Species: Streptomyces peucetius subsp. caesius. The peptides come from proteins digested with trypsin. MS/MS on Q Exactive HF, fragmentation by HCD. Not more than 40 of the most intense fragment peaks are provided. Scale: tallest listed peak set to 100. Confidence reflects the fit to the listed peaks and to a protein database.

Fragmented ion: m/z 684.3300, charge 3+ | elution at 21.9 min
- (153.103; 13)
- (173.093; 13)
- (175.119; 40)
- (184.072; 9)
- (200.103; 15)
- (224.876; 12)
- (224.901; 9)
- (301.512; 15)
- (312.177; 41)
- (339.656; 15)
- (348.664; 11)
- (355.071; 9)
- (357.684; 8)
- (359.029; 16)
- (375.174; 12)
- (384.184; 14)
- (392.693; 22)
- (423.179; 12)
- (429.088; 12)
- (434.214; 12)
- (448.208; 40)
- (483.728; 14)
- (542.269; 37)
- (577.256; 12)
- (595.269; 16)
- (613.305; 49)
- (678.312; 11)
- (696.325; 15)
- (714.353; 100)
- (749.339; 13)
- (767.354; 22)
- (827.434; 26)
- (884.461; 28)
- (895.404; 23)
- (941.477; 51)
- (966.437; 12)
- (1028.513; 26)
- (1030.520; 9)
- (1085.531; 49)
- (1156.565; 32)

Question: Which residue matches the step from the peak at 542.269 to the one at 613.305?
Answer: A difference of 71.036 is observed; it matches alanine (A), residue mass 71.037.

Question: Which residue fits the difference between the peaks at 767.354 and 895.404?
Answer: The spacing comes out at 128.050. That corresponds to glutamine (Q), residue mass 128.059.

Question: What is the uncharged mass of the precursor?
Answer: 2049.968 Da, i.e. (m/z − 1.00728) × 3.

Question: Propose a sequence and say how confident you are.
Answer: PMGHTATAQAGSGGLTATEHR (confidence 99%)

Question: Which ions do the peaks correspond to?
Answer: y6 = 714.353, y9 = 941.477, y5 = 613.305, y11 = 1085.531, y2 = 312.177, y1 = 175.119, b9^2 = 448.208, y4 = 542.269, y12 = 1156.565, y8 = 884.461, y10 = 1028.513, y7 = 827.434, b9 = 895.404, b8 = 767.354, b6 = 595.269, internal-AQ = 200.103, b7-H2O^2 = 339.656, b7 = 696.325, b8^2 = 384.184, b10^2 = 483.728, b8-H2O = 749.339, internal-TA = 173.093, b8-H2O^2 = 375.174, b4 = 423.179, b10 = 966.437, y8-NH3^2 = 434.214, b6-H2O = 577.256, parent-H2O^3 = 678.312, b7^2 = 348.664, y6^2 = 357.684

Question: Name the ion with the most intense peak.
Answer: The peak at m/z 714.353 is the ion y6, which here means the last 6 residues (TATEHR), charge 1+.

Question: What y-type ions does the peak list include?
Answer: y1, y2, y4, y5, y6, y7, y8, y9, y10, y11 and y12.

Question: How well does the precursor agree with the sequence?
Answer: The error is +1.5 ppm, given a calculated m/z of 684.3290.